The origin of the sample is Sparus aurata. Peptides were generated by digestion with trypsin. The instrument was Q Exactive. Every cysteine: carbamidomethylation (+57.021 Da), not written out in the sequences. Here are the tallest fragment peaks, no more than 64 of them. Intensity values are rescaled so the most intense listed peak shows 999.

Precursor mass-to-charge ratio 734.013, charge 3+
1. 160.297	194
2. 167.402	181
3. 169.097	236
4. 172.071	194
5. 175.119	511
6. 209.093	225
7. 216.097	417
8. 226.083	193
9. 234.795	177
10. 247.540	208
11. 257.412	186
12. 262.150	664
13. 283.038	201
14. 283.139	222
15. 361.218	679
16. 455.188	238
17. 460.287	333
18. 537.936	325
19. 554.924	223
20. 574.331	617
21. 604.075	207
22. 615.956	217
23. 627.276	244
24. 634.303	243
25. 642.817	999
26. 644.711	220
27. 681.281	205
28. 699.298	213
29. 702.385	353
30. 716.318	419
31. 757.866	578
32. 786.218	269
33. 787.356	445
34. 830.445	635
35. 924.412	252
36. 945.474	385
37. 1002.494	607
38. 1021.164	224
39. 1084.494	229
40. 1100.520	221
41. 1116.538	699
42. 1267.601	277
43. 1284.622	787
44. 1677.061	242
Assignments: 169.097 int. PA, 172.071 int. NG, 175.119 y(1), 216.097 b(2), 262.150 y(2), 283.139 int. PAN, 361.218 y(3), 455.188 int. PANGD, 460.287 y(4), 574.331 y(5), 627.276 b(7)-H2O, 634.303 y(12)-NH3++, 642.817 y(12)++, 699.298 b(8)-NH3, 702.385 y(6), 716.318 b(8), 787.356 b(9), 830.445 y(7), 945.474 y(8), 1002.494 y(9), 1084.494 b(12), 1100.520 precursor++, 1116.538 y(10), 1267.601 y(12)-NH3, 1284.622 y(12)
Leading candidate: TNETGAAAAEPANGDQQNVVSR
Conf.: 99%
Calculated mass: 2199.0152 Da | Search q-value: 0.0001 | Protein: Perilipin (plin3, A0A671XBN6) | Species: Sparus aurata | Precursor neutral mass: 2199.017 Da | Residues the ladder does not order: T1-N2, E3-A8, P11-A12